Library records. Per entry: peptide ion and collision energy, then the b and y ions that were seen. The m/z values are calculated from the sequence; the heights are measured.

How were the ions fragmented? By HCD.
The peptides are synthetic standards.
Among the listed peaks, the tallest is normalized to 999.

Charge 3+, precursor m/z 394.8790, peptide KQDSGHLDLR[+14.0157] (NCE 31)
189.135 130 y1
257.161 10 b2
302.219 999 y2
327.154 40 b6++
334.198 190 y5++
362.709 70 y6++
372.188 10 b3
406.225 120 y7++
417.246 310 y3
441.209 20 b8++
463.738 90 y8++
516.241 50 b5
527.767 30 y9++
530.330 310 y4
653.300 40 b6
667.389 50 y5
724.410 40 y6
811.442 60 y7
926.469 20 y8

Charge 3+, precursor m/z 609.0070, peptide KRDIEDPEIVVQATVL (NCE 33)
132.102 360 y1
231.170 280 y2
285.203 10 b2
321.682 10 b5++
379.196 140 b6++
400.230 30 b3
427.722 30 b7++
492.243 370 b8++
513.314 20 b4
548.785 829 b9++
598.320 999 b10++
642.357 70 b5
647.854 260 b11++
711.883 130 b12++
747.402 80 b13++
757.384 370 b6
797.925 20 b14++
983.479 120 b8
1096.563 90 b9
1195.632 80 b10

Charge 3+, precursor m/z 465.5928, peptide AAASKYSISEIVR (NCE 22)
143.081 210 b2
175.119 20 y1
214.119 20 b3
274.187 40 y2
302.177 90 y5++
387.271 150 y3
516.314 130 y4
547.814 10 y9++
591.330 190 y10++
603.346 420 y5
626.848 999 y11++
662.367 240 y12++
679.341 160 b7
716.430 10 y6
792.425 60 b8
803.462 60 y7
966.525 60 y8

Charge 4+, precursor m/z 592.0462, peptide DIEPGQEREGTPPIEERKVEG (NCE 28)
229.118 200 b2
294.677 10 y5++
358.161 60 b3
385.212 10 y10+++
528.788 20 y9++
575.964 30 y15+++
577.314 250 y10++
637.657 40 y17+++
656.349 10 y12++
670.008 999 y18+++
713.022 240 y19+++
846.432 20 y7
955.982 20 y17++
959.516 10 y8
1056.568 30 y9
1153.621 10 y10

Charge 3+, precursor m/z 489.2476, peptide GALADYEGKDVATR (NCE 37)
129.066 230 b2
175.119 200 y1
242.150 210 b3
276.167 90 y2
313.187 20 b4
345.201 40 y6++
347.204 290 y3
373.711 200 y7++
438.233 170 y8++
446.272 589 y4
519.764 519 y9++
561.299 669 y5
577.278 420 y10++
612.796 539 y11++
669.338 80 y12++
689.394 160 y6
746.416 999 y7
875.458 400 y8
1038.521 130 y9
1153.548 80 y10
1224.585 20 y11

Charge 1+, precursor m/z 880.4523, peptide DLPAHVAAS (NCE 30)
229.118 30 b2
326.171 90 b3
397.208 100 b4
484.251 320 y5
534.267 999 b5
555.289 30 y6
633.336 869 b6
652.341 450 y7
704.373 470 b7
765.425 120 y8
775.410 330 b8

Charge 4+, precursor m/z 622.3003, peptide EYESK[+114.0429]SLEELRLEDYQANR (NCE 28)
175.119 30 y1
244.632 20 y4++
289.162 60 y2
293.113 40 b2
326.164 20 y5++
360.199 360 y3
488.258 200 y4
582.791 30 y9++
639.333 190 y10++
651.321 100 y5
660.004 30 y15+++
689.015 80 y16+++
703.855 420 y11++
732.029 30 y17+++
766.348 30 y6
768.376 999 y12++
786.384 30 y18+++
824.918 170 y13++
868.434 320 y14++
918.437 40 b14++
999.968 30 b15++

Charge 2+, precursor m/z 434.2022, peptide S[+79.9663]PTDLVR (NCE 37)
175.119 769 y1
265.058 30 b2
274.187 410 y2
350.703 50 y6++
387.271 999 y3
502.298 679 y4
603.346 290 y5
700.399 60 y6

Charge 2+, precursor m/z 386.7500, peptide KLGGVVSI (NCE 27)
132.102 659 y1
219.134 999 y2
242.186 30 b2
299.208 80 b3
318.202 20 y3
321.203 50 b7++
356.229 30 b4
455.298 519 b5
554.366 589 b6
641.398 310 b7

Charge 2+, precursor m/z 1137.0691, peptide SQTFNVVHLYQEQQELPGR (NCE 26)
175.119 14 y1
216.098 56 b2
232.140 28 y2
317.146 70 b3
329.193 859 y3
442.277 310 y4
571.320 98 y5
578.257 84 b5
677.325 352 b6
699.378 84 y6
749.376 141 y12++
776.394 169 b7
798.910 98 y13++
827.437 169 y7
848.444 113 y14++
905.466 197 y15++
913.453 436 b8
956.480 183 y8
979.000 169 y16++
1026.537 619 b9
1029.524 464 y17++
1084.538 324 y9
1189.600 239 b10
1247.601 718 y10
1317.659 113 b11
1360.686 492 y11
1446.701 113 b12
1497.745 999 y12
1574.760 28 b13
1596.813 380 y13
1695.881 70 y14
1809.924 28 y15
1831.861 98 b15
1944.945 183 b16

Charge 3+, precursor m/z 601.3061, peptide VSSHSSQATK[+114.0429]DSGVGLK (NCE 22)
147.113 170 y1
159.113 90 y3++
187.108 150 b2
317.218 160 y3
357.164 70 b7++
392.683 140 b8++
411.199 110 b4
443.207 150 b9++
459.256 370 y8++
473.308 100 y5
509.780 809 y9++
545.299 320 y10++
560.340 380 y6
564.276 739 b10++
621.789 430 b11++
665.305 80 b12++
675.367 999 y7
696.360 320 y13++
713.321 240 b7
743.350 160 b14++
764.889 290 y14++
771.861 70 b15++
784.358 470 b8
808.405 579 y15++
828.403 330 b16++
851.921 430 y16++
885.406 360 b9
917.505 370 y8
1018.553 210 y9

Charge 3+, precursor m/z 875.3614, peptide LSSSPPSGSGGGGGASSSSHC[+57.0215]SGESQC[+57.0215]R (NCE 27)
201.123 138 b2
375.187 69 b4
823.336 34 y7
855.831 34 y17++
884.342 34 y18++
912.853 138 y19++
956.369 103 y20++
983.367 69 y8
984.880 172 y21++
1028.396 103 y22++
1076.922 689 y23++
1125.448 999 y24++
1168.964 69 y25++
1212.480 69 y26++
1255.996 34 y27++

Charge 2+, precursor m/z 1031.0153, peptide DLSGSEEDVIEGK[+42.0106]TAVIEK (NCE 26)
147.113 80 y1
276.155 210 y2
389.239 609 y3
460.204 80 b5
488.308 220 y4
559.345 80 y5
589.246 100 b6
660.393 330 y6
718.289 80 b7
833.316 70 b8
887.520 729 y8
932.384 350 b9
1016.562 999 y9
1045.468 120 b10
1129.646 939 y10
1174.511 100 b11
1228.715 230 y11
1343.742 410 y12
1472.784 280 y13
1601.827 190 y14